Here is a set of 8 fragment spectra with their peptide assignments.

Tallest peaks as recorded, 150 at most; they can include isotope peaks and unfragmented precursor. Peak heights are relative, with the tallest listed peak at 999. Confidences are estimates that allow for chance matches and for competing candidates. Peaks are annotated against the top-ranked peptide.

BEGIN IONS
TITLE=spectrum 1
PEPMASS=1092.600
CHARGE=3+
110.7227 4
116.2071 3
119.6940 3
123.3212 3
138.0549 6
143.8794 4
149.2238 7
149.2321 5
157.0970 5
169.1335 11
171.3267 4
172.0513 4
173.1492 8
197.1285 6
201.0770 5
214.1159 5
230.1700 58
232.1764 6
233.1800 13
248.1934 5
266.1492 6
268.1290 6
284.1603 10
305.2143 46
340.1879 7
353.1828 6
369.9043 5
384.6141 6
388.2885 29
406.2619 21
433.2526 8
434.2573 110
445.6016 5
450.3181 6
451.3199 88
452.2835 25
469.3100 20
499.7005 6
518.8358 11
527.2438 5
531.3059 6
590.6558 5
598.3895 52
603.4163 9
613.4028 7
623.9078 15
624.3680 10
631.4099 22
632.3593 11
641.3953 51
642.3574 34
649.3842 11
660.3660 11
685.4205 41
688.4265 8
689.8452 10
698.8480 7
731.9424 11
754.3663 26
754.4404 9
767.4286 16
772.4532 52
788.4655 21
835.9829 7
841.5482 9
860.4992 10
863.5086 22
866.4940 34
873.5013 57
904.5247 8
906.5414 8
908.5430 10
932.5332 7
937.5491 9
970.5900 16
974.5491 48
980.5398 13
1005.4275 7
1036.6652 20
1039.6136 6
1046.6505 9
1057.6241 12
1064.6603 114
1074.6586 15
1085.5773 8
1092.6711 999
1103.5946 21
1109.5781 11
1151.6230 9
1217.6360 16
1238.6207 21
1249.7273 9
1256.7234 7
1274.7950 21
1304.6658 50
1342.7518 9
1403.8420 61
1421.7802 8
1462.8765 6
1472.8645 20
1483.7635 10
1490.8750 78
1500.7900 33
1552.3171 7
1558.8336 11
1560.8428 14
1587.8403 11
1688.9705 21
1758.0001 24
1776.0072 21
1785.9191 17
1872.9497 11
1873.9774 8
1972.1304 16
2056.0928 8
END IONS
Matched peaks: int(PV-CO) 169.1335 | int(PV) 197.1285 | int(SPV-H2O) 266.1492 | int(SPV) 284.1603 | tag ion 305.2143 | int(PLE) 340.1879 | a1 406.2619 | b1 434.2573 | y1 451.3199 | int(PVSNE) 527.2438 | b2 531.3059 | y2 598.3895 | int(PTK[TMTpro]-H2O) 613.4028 | int(PTK[TMTpro]) 631.4099 | b3 632.3593 | y3 685.4205 | y4-H2O 754.4404 | y4 772.4532 | b10-H2O^2+ 835.9829 | int(PTK[TMTpro]PL) 841.5482 | y5 873.5013 | int(PTK[TMTpro]PLE) 970.5900 | y6 974.5491 | a4 1036.6652 | b4-H2O 1046.6505 | b4 1064.6603 | y7-H2O 1085.5773 | y7 1103.5946 | b16^2+ 1151.6230 | y8 1217.6360 | b6 1274.7950 | y9 1304.6658 | b7 1403.8420 | y21^2+ 1421.7802 | a8 1462.8765 | b8-H2O 1472.8645 | y11-NH3 1483.7635 | b8 1490.8750 | y11 1500.7900 | b10 1688.9705 | b11-H2O 1758.0001 | b11 1776.0072 | y14 1785.9191 | y15 1872.9497 | b13 1972.1304
Proposed sequence: [TMTpro]-EPTK[TMTpro]PLESPTSPVSNETTSSFK[TMTpro], probability 99%
Calculated monoisotopic mass: 3274.7754 Da | Order not fixed by the main ion series: P5-L6, P9-T10, P12-V13

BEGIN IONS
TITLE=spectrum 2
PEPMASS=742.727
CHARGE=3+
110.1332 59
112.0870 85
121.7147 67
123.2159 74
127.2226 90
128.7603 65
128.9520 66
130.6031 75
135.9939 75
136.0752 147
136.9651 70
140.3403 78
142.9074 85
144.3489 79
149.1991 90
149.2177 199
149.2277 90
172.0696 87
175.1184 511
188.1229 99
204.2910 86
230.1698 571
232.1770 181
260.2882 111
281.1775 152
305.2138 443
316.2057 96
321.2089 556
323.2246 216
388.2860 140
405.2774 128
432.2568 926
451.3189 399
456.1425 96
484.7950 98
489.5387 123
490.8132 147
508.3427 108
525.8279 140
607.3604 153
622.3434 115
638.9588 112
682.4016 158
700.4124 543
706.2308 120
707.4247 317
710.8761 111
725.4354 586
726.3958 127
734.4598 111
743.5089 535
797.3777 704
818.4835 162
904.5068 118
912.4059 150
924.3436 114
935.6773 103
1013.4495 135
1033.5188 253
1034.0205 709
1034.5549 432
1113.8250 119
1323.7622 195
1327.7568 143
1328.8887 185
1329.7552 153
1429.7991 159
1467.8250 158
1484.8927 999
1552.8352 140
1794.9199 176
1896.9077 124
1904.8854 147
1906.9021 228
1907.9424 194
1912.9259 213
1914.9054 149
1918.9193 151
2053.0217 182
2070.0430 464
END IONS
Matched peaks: imm. R-NH3 112.0870 | imm. Y 136.0752 | y1 175.1184 | tag ion 305.2138 | a1 405.2774 | y4 432.2568 | b4^2+ 525.8279 | b5^2+ 607.3604 | y7 797.3777 | y8 912.4059 | y9 1013.4495 | b7 1429.7991 | b10 1794.9199
Proposed sequence: [TMTpro]-QK[TMTpro]NAYTDYSDSVAR, probability 90%
Calculated monoisotopic mass: 2225.1574 Da | Order not fixed by the main ion series: Q1-A4, Y8-D10, S11-A13

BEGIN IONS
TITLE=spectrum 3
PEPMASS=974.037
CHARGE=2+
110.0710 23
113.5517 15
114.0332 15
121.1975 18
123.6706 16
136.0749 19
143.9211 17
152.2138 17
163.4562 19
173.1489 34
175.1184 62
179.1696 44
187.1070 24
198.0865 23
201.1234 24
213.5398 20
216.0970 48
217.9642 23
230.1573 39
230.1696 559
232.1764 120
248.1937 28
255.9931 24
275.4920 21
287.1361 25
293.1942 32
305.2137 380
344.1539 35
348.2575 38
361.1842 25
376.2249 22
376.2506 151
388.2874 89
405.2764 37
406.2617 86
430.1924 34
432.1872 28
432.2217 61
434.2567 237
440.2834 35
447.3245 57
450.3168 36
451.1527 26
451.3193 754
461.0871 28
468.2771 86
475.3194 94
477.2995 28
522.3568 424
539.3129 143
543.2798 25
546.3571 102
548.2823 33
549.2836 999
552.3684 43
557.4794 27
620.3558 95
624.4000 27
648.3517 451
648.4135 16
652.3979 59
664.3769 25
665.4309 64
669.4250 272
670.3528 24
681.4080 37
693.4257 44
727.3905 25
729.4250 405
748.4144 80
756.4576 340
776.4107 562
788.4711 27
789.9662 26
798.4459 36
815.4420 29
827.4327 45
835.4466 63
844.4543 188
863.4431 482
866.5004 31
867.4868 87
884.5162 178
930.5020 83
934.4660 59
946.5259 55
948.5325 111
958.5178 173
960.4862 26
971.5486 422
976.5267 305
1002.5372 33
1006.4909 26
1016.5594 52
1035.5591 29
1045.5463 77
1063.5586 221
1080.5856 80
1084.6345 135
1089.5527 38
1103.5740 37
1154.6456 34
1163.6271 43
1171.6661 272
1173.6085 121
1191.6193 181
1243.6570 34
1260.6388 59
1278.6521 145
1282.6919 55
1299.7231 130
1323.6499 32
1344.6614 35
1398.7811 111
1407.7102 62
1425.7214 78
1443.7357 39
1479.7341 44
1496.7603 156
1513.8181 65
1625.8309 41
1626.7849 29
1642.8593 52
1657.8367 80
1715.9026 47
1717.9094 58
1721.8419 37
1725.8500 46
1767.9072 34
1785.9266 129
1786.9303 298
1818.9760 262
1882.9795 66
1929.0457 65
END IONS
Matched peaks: int(QS-H2O) 198.0865 | int(SL) 201.1234 | int(QS) 216.0970 | tag ion 305.2137 | a1 406.2617 | int(DVQS) 430.1924 | b1 434.2567 | y1 451.3193 | y2 522.3568 | b2 549.2836 | a3 620.3558 | b3 648.3517 | y3-NH3 652.3979 | y3 669.4250 | y11-H2O^2+ 748.4144 | y4 756.4576 | b4 776.4107 | a5 835.4466 | b5 863.4431 | y5-H2O 866.5004 | y5-NH3 867.4868 | y5 884.5162 | a6 948.5325 | b6-H2O 958.5178 | y6 971.5486 | b6 976.5267 | a7 1035.5591 | b7-H2O 1045.5463 | b7 1063.5586 | y7 1084.6345 | y8-NH3 1154.6456 | a8 1163.6271 | y8 1171.6661 | b8-H2O 1173.6085 | b8 1191.6193 | b9-H2O 1260.6388 | b9 1278.6521 | y9-NH3 1282.6919 | y9 1299.7231 | y10 1398.7811 | b10-H2O 1407.7102 | b10 1425.7214 | b11-NH3 1479.7341 | b11 1496.7603 | y11 1513.8181
Proposed sequence: [TMTpro]-EDVQSLSQSFAK[TMTpro], probability 99%
Calculated monoisotopic mass: 1946.0606 Da | Order not fixed by the main ion series: none

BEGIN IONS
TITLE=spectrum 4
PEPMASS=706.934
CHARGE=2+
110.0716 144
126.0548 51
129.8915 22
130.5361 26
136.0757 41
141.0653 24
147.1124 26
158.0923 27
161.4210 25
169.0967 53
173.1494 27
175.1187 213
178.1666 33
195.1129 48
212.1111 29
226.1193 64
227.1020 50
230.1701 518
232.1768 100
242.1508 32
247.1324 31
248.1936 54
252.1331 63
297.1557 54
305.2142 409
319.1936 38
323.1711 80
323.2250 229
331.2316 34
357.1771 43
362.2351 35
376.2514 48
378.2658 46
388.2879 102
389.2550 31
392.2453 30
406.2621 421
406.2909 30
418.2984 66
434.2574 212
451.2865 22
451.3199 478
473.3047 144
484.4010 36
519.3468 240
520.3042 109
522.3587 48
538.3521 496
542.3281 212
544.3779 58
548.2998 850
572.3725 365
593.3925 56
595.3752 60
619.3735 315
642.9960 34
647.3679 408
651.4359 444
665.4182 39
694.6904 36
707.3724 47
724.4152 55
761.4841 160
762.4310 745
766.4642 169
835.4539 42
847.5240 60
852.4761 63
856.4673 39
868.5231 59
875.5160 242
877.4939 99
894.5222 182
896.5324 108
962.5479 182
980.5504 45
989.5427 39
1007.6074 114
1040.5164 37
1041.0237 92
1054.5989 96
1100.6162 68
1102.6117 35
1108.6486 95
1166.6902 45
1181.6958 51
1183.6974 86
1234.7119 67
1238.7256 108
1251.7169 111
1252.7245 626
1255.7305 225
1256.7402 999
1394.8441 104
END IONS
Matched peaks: tag ion 305.2142 | int(IQD) 357.1771 | a1 378.2658 | b1 406.2621 | y1 451.3199 | b2 519.3468 | y2 538.3521 | y3 651.4359 | b4 762.4310 | y4 766.4642 | a5 847.5240 | b5 875.5160 | y5-NH3 877.4939 | y5 894.5222 | b6 962.5479 | y6 1007.6074
Proposed sequence: [TMTpro]-TIQDISK[TMTpro], probability 99%
Calculated monoisotopic mass: 1411.8532 Da | Order not fixed by the main ion series: none

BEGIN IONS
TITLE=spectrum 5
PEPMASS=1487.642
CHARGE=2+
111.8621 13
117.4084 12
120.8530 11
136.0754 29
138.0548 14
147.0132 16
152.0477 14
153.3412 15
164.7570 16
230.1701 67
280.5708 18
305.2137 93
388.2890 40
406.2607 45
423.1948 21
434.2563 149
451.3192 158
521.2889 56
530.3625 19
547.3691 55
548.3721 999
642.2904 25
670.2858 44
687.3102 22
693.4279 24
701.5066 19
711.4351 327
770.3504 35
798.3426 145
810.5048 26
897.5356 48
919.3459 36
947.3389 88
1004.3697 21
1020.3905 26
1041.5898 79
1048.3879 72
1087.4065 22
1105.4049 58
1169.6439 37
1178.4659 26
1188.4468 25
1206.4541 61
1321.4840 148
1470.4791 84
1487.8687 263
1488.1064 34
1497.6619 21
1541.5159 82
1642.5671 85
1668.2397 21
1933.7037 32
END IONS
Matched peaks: imm. Y 136.0754 | tag ion 305.2137 | a1 406.2607 | b1 434.2563 | y1 451.3192 | b2 521.2889 | y2-H2O 530.3625 | y2 548.3721 | a3 642.2904 | b3 670.2858 | y3-H2O 693.4279 | y3 711.4351 | a4 770.3504 | b4 798.3426 | y4 810.5048 | y5 897.5356 | a5 919.3459 | b5 947.3389 | a6 1020.3905 | y7 1041.5898 | b6 1048.3879 | b7-H2O 1087.4065 | b7 1105.4049 | y8 1169.6439 | a8 1178.4659 | b8-H2O 1188.4468 | b8 1206.4541 | b9 1321.4840 | b10 1470.4791 | b11 1541.5159 | b12 1642.5671
Proposed sequence: [+304.2071]-ESC[+45.9877]QC[+45.9877]TGTDC[+45.9877]ATYQGSSVYPK[+304.2071], probability 90%

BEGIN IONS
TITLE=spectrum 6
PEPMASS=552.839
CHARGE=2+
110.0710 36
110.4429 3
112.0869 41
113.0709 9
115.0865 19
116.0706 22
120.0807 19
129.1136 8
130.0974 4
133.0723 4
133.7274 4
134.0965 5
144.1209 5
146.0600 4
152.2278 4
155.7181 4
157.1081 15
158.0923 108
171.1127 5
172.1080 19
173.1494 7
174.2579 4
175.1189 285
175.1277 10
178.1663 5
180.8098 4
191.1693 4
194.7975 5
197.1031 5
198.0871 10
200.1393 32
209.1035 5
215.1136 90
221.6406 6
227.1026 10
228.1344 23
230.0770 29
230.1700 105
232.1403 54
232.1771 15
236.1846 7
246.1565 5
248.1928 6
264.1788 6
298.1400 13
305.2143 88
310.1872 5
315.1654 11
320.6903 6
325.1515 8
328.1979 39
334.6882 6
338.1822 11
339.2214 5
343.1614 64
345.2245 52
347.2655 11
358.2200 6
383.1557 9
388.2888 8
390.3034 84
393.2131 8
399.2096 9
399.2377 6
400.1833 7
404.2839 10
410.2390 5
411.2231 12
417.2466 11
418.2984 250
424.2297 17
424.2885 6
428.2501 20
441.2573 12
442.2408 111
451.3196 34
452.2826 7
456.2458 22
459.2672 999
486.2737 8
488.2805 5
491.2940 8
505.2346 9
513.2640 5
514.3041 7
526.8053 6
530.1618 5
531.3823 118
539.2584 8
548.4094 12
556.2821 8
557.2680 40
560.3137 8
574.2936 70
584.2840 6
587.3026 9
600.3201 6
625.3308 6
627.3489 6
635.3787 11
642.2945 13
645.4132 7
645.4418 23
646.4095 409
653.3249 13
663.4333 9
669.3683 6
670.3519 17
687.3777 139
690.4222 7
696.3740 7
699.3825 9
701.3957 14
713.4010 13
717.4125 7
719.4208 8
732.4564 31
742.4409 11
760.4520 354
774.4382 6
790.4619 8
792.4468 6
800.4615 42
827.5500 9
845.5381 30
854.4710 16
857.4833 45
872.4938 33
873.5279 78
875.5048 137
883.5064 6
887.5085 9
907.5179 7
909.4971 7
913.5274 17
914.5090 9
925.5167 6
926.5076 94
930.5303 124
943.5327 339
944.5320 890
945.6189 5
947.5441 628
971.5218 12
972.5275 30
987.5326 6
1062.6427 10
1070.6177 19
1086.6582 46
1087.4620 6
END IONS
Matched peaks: imm. R-NH3 112.0869 | imm. R 129.1136 | y1-H2O 157.1081 | y1-NH3 158.0923 | int(LG) 171.1127 | y1 175.1189 | int(NL-CO) 200.1393 | y2-NH3 215.1136 | int(NL) 228.1344 | int(DN) 230.0770 | y2 232.1403 | tag ion 305.2143 | y3-NH3 328.1979 | int(LDN) 343.1614 | y3 345.2245 | a1 390.3034 | int(DNLG) 400.1833 | b1 418.2984 | y4-H2O 441.2573 | y4-NH3 442.2408 | int(LDNL) 456.2458 | y4 459.2672 | b2 531.3823 | y5-H2O 556.2821 | y5-NH3 557.2680 | y5 574.2936 | b3 646.4095 | y6-H2O 669.3683 | y6-NH3 670.3519 | y6 687.3777 | a4 732.4564 | b4-H2O 742.4409 | b4 760.4520 | a5 845.5381 | b5 873.5279 | b6-NH3 913.5274
Proposed sequence: [TMTpro]-ILDNLGR, probability 99%
Calculated monoisotopic mass: 1103.6623 Da | Order not fixed by the main ion series: none

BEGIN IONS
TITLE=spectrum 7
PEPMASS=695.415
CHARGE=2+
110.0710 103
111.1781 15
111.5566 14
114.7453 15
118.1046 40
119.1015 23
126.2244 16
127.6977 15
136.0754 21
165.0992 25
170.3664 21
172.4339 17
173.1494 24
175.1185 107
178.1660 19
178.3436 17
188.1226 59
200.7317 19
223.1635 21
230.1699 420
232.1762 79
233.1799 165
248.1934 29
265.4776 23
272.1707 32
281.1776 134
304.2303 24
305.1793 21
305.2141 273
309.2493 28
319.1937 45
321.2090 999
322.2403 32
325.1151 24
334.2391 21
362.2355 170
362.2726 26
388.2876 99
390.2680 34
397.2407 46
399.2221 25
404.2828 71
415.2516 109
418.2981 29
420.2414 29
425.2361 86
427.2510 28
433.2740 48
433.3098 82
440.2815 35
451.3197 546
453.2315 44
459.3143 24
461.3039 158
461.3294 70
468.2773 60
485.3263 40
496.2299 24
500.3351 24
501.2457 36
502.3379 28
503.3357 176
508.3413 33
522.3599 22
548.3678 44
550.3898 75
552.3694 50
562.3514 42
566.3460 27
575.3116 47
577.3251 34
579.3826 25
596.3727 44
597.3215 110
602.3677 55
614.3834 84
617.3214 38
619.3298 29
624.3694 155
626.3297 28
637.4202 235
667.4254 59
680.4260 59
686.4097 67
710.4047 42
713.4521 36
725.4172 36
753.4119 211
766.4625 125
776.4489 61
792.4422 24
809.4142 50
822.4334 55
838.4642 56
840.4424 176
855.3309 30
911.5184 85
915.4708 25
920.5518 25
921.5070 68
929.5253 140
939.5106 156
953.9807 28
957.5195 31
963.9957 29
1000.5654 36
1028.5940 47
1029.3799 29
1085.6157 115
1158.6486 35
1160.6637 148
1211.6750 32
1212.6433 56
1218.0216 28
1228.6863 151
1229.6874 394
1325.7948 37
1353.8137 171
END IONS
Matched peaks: imm. Y 136.0754 | tag ion 305.2141 | a1 334.2391 | b1 362.2355 | a2 433.3098 | y1 451.3197 | b2 461.3039 | y2 550.3898 | a3 596.3727 | b3 624.3694 | y3 637.4202 | prec-H2O^2+ 686.4097 | a4 725.4172 | b4 753.4119 | y4 766.4625 | b5-H2O 822.4334 | b5 840.4424 | y5-H2O 911.5184 | b6-H2O 921.5070 | y5 929.5253 | b6 939.5106 | y6 1028.5940
Proposed sequence: [TMTpro]-GVYESVK[TMTpro], probability 99%
Calculated monoisotopic mass: 1388.8161 Da | Order not fixed by the main ion series: none

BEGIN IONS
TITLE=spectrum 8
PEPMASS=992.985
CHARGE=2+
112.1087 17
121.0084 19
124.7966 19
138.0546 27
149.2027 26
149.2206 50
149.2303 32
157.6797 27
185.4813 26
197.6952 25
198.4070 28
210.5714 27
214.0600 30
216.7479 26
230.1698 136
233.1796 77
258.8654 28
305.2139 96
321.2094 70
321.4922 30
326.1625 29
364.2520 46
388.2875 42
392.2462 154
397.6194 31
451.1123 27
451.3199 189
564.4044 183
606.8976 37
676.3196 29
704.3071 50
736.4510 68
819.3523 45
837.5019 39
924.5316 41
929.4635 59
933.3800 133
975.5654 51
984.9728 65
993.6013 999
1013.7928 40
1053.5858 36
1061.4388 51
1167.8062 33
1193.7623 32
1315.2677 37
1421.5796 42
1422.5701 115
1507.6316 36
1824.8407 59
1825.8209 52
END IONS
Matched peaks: tag ion 305.2139 | a1 364.2520 | b1 392.2462 | y1 451.3199 | y2 564.4044 | b3 704.3071 | y4 736.4510 | y5 837.5019 | y6 924.5316 | b5 933.3800 | b6 1061.4388
Proposed sequence: [+304.2071]-SYC[+45.9877]NDQSTGDIK[+304.2071], probability 90%

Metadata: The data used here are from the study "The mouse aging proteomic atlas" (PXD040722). Species sampled: Mus musculus. Tissue pulverised in liquid nitrogen; whole-tissue lysate in Laemmli buffer or low-soluble fraction after SDS/water washes; S-Trap trypsin digestion, TMT16plex labelling, high-pH RP fractionation; nano-LC C18 on Orbitrap Fusion Lumos, positive DDA. Proteolysis was carried out with trypsin. Data were collected on Orbitrap Fusion Lumos.